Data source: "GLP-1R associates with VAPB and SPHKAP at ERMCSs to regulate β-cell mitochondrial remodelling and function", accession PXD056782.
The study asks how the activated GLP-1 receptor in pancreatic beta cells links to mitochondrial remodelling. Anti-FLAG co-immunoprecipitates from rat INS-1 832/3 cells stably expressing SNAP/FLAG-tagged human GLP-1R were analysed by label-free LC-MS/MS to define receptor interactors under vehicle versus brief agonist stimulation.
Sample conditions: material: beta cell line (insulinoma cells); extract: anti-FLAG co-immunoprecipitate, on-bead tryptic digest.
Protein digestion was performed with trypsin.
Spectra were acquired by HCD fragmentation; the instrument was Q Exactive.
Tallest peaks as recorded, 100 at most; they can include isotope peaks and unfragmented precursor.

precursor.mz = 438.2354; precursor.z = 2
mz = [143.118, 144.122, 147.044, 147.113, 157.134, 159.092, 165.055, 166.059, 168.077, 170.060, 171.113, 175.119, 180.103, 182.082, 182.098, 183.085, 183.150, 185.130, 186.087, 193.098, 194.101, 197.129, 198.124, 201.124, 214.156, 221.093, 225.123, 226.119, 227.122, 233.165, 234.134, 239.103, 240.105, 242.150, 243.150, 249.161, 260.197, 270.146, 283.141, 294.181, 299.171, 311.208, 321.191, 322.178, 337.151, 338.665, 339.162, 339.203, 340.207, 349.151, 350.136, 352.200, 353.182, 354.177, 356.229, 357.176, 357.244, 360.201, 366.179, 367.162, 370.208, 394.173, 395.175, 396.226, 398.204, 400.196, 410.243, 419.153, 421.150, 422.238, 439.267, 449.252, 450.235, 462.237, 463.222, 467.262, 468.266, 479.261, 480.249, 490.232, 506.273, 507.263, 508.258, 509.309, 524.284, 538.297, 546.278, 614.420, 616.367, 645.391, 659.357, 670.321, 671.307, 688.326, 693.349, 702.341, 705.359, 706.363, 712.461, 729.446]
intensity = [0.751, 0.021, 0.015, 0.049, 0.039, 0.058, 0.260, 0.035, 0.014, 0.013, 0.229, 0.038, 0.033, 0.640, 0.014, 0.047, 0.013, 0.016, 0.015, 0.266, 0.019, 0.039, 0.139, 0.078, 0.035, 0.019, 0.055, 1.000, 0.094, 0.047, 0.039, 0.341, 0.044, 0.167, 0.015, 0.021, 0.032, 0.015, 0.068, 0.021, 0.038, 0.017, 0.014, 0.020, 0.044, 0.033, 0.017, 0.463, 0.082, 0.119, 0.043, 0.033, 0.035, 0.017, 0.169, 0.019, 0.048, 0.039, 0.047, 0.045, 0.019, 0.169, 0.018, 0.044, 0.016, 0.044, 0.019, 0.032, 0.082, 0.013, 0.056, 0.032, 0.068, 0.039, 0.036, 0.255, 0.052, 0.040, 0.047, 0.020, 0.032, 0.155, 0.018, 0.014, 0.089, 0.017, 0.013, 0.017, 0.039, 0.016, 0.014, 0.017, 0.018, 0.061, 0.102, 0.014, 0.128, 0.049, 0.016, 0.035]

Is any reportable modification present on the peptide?
No, none to report.

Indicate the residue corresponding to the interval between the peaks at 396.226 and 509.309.
The gap comes to 113.083. The residue that fits is leucine or isoleucine (L/I), residue mass 113.084.

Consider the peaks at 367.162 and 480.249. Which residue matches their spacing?
The peaks are 113.087 apart, matching leucine or isoleucine (L/I) with residue mass 113.084.

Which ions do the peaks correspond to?
182.082 = y1 +Y, 239.103 = y2 +G, 367.162 = y3 +Q, 480.249 = y4 +L, 705.359 = y6 +PQ, 171.113 = b2 +AV, 396.226 = b4 +PQ, 509.309 = b5 +L, 221.093 = y2-H2O, 349.151 = y3-H2O, 350.136 = y3-NH3, 462.237 = y4-H2O, 463.222 = y4-NH3, 688.326 = y6-NH3, 143.118 = a2, 299.171 = int. LQG, 339.203 = int. PQL, 370.208 = int. QLQ, 467.262 = int. PQLQ, 524.284 = int. PQLQG, 144.122 = a2+i, 183.085 = y1+i, 240.105 = y2+i, 340.207 = int. PQL+i, 468.266 = int. PQLQ+i, 706.363 = y6+i

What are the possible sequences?
AVPQLQGY, very strong

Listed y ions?
y1, y2, y3, y4 and y6.

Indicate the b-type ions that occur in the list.
b2, b4 and b5.

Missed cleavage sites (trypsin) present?
Missed sites: 0.

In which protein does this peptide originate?
Large ribosomal subunit protein eL6 (Rpl6, P21533), residues 273 to 280; the same sequence is also encoded elsewhere (other genes: 2).